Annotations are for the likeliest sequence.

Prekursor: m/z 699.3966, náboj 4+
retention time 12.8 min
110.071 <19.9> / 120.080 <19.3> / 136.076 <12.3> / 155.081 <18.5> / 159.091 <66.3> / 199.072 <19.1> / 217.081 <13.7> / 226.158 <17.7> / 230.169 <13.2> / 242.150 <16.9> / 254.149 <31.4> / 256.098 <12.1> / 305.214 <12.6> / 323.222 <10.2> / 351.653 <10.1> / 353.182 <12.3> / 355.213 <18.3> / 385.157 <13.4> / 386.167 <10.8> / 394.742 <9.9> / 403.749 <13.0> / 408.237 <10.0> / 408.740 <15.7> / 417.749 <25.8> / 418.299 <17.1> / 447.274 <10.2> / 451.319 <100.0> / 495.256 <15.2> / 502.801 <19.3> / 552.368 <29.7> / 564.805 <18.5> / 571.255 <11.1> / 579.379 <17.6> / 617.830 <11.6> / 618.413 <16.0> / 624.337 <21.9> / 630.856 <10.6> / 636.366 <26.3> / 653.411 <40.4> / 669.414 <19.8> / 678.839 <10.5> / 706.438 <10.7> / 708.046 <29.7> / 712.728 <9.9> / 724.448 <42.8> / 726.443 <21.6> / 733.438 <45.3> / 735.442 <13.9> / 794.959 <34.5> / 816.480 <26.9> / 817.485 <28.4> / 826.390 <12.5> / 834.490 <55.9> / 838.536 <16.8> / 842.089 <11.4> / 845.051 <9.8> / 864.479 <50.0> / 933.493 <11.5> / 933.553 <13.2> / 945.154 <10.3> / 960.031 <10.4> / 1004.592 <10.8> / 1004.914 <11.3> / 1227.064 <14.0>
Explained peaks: 451.319 -> y(1) +K[TMTpro], 552.368 -> y(2) +T, 653.411 -> y(3) +T, 724.448 -> y(4) +A, 794.959 -> y(12)++, 418.299 -> b(1) +[TMTpro]-L, 618.413 -> b(3) +LS, 733.438 -> b(4) +D, 834.490 -> b(5) +T, 933.553 -> b(6) +V, 1004.592 -> b(7) +A, 706.438 -> y(4)-H2O, 816.480 -> b(5)-H2O, 254.149 -> PGV internal, 386.167 -> QEQ internal, 624.337 -> PGVLQE internal, 305.214 -> cleaved tag, 817.485 -> b(5)-H2O M+1
First choice: [TMTpro]-LLSDTVASDPGVLQEQLATTK[TMTpro]
Posterior probability: 0.99
Modified residues: a TMTpro tag on the N-terminus and a TMTpro tag on K21
Calculated monoisotopic mass: 2793.5621 Da
Precursor error: -1.7 ppm
Matched intensity: 42%
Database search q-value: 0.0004
From protein: Microtubule-actin cross-linking factor 1, isoforms 1/2/3/4/5 (MACF1, Q9UPN3)
Residues: 4025-4045
Species: Homo sapiens
Neutral mass: 2793.557 Da
Stretches of unproven order: L2-S3, S8-D9, P10-L17

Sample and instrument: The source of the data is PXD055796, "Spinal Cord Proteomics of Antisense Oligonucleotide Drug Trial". The sample originates from Homo sapiens. Enzyme: trypsin. Fragmentation: HCD; instrument: Orbitrap Astral.